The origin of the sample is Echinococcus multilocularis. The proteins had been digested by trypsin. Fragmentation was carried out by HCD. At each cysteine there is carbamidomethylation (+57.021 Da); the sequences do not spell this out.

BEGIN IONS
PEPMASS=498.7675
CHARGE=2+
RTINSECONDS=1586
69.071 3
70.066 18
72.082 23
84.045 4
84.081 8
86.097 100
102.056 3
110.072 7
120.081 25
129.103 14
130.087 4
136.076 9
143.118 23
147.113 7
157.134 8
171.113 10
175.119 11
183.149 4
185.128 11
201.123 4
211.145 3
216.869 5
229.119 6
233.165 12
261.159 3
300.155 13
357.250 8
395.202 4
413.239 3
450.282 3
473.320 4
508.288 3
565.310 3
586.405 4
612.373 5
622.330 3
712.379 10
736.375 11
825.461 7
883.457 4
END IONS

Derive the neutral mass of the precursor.
Subtract 1.00728 from the m/z and multiply the result by 2: 995.520 Da.

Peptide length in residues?
The peptide is 8 residues long.

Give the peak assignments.
mz,ion
86.097,imm. L/I
120.081,imm. F
136.076,imm. Y
175.119,y1
233.165,a2
261.159,b2
395.202,y3
508.288,y4
622.330,y5
736.375,y6

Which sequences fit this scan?
#1 IFNNLYGR (very strong)
Probable second peptide in the scan: AVIFDRFK (2+), giving y1 147.113, b2 171.113, y3 450.282, y4 565.310, y5 712.379, y6 825.461